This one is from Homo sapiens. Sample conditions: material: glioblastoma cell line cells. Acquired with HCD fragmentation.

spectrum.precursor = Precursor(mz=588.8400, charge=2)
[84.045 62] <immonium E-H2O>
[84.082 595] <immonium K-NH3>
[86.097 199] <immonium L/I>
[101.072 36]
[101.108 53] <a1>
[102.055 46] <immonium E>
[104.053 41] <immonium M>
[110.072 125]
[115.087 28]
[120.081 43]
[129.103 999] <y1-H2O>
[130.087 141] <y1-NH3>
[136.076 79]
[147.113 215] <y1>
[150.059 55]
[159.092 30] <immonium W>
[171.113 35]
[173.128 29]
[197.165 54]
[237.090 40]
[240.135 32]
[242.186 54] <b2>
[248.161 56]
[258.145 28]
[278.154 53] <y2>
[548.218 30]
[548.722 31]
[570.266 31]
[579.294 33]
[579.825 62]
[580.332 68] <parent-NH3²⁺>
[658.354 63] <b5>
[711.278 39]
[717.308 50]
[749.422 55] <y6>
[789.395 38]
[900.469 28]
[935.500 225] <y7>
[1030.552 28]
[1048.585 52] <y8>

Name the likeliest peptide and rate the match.
KIWTEKIMK
P(correct): 90%

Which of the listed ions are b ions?
b2 and b5.

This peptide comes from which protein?
Endophilin-B1 (SH3GLB1, Q9Y371), residues 53 to 61.

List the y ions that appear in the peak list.
y1, y2, y6, y7 and y8.

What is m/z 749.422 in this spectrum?
The ion observed at m/z 749.422 is y6. It represents the last 6 residues (TEKIMK), charge 1+.